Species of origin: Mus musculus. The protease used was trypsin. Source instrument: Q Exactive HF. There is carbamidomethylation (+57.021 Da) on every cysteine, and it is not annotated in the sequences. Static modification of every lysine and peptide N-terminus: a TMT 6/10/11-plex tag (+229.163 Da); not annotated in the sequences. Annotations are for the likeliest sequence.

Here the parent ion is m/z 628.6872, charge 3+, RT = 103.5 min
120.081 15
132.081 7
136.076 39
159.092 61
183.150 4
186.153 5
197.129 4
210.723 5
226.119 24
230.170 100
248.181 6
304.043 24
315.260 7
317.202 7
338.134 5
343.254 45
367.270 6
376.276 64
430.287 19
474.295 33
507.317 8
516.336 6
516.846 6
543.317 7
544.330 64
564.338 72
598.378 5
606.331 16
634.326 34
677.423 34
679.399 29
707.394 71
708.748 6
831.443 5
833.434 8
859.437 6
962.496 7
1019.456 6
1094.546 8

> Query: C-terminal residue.
Residue: lysine (K).

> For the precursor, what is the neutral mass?
In daltons, 1883.040, from (m/z − 1.00728) × 3.

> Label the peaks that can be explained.
136.076 is immonium Y, 159.092 is immonium W, 230.170 is cleaved tag, 317.202 is b1, 376.276 is y1, 430.287 is b2, 507.317 is y2, 516.336 is a3, 544.330 is b3, 564.338 is y3, 677.423 is y4, 679.399 is a4, 707.394 is b4, 962.496 is b6-H2O, 1094.546 is b7

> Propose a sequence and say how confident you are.
#1 SLNYWSNLLGMK, 0.99